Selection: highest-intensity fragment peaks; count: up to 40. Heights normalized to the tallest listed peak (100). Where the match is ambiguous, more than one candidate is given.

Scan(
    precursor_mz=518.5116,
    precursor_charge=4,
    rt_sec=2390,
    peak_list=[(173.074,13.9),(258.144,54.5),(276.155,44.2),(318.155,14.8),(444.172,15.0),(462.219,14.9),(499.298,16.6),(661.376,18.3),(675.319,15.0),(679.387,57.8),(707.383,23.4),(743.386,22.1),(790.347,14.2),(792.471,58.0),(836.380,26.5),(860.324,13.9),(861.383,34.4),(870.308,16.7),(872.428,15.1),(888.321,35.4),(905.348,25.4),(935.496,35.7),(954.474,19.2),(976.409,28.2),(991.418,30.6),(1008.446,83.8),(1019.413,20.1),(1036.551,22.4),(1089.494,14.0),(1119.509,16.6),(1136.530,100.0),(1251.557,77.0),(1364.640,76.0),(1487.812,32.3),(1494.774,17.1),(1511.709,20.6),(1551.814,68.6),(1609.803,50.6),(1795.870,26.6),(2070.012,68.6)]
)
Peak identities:
| m/z | ion |
|---|---|
| 276.155 | y2 |
| 462.219 | y4 |
| 1136.530 | y9 |
| 1251.557 | y10 |
| 1364.640 | y11 |
| 1511.709 | y12 |
| 707.383 | b6 |
| 935.496 | b8 |
| 1494.774 | b12 |
| 1609.803 | b13 |
| 1795.870 | b15 |
| 258.144 | y2-18 |
| 1119.509 | y9-17 |
| 679.387 | a6 |
Best hit: RKTSSFLDQRFQDADEK
Match confidence: 90%
Modified residues: none; Calculated mass: 2070.0130 Da; Precursor error: +2.1 ppm; Share of listed intensity explained: 45%; Bond coverage: 7 of 16; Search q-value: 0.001; Organism: Homo sapiens; Neutral mass: 2070.017 Da; Residues the ladder does not order: R1-S5, Q9-Q12, A14-D15, E16-K17

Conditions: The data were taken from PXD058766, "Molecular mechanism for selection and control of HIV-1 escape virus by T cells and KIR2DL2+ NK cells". Organisms in this study: Homo sapiens and Human immunodeficiency virus 1. Recorded for this sample: strain: CD4.221-C*12:02; material: B lymphoblastoid cells; treatment: HIV-1 NL4-3 infection; genotype: virus wild type; time: 3 days post infection; extract: HLA class I peptides (W6/32 immunoprecipitation); fraction: odd fraction pool. These peptides were analyzed without prior protease digestion. The mass spectrometer was Q Exactive HF.